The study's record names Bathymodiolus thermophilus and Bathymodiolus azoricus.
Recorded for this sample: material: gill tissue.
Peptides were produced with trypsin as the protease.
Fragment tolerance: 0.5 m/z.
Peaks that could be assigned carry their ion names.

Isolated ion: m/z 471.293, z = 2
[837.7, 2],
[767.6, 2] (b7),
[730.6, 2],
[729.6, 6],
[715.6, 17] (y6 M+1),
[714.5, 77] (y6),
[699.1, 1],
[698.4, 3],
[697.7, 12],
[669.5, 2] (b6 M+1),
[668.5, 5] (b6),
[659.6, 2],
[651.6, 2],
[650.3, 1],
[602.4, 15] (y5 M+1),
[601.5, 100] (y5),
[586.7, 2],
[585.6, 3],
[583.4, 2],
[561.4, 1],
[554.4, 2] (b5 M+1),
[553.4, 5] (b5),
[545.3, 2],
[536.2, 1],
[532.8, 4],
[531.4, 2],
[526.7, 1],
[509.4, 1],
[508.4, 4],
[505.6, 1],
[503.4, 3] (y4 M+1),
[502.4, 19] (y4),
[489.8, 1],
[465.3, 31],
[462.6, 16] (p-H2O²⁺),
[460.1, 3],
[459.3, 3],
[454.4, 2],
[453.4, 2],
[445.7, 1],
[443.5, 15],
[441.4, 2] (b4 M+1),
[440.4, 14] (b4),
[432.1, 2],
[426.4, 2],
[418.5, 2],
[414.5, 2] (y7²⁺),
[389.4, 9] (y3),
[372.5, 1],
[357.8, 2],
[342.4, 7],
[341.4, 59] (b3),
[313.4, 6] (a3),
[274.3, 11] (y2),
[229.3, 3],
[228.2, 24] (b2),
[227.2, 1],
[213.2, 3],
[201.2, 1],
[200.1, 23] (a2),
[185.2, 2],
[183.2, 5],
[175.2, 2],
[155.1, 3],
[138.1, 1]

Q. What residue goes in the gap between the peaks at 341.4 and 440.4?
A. Between the peaks lies a gap of 99.0, matching valine (V), for which the residue mass is 99.1.

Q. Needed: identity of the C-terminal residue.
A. R, that is, arginine.

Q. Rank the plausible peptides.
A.
1) NLIVLDVR: confident

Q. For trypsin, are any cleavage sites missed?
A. No site was missed.

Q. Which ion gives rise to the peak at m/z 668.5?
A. m/z: 668.5 | Ion: b6 | Description: the first 6 residues (NLIVLD), charge 1+